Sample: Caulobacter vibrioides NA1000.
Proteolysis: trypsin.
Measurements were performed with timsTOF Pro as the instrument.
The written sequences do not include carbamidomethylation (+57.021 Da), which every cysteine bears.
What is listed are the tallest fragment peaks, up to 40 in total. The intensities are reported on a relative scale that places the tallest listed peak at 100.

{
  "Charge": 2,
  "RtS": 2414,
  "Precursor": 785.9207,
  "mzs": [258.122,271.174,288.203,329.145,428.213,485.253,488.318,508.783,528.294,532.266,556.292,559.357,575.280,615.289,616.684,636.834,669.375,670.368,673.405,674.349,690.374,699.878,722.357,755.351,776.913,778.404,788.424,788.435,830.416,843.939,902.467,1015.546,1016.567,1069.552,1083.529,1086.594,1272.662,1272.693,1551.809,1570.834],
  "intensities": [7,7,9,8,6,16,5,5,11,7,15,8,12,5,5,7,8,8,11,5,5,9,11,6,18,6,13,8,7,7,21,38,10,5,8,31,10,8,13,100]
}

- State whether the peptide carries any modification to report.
  No, none.

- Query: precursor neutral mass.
  That works out to 1569.827 Da: (m/z − 1.00728) × 2.

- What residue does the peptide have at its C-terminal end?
  Arginine (R).

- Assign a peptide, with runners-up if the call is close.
  VGAAWALNDNATVLR (confidence 99%)

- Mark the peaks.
  1570.834 [precursor], 1015.546 [y(9)], 1086.594 [y(10)], 902.467 [y(8)], 776.913 [precursor-H2O²⁺], 485.253 [b(5)], 556.292 [b(6)], 788.424 [y(7)], 528.294 [a(6)], 673.405 [y(6)], 1272.662 [y(11)], 288.203 [y(2)], 1083.529 [b(11)], 559.357 [y(5)], 669.375 [b(7)], 271.174 [y(2)-NH3], 636.834 [y(11)²⁺], 258.122 [internal-AW], 488.318 [y(4)], 1069.552 [y(10)-NH3]

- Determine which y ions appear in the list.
  y2, y4, y5, y6, y7, y8, y9, y10 and y11.

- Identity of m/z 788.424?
  The ion observed at m/z 788.424 is y(7). It represents the last 7 residues (DNATVLR), charge 1+.

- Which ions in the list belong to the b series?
  b5, b6, b7 and b11.

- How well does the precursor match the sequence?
  The error is +0.3 ppm relative to the theoretical m/z of 785.9204.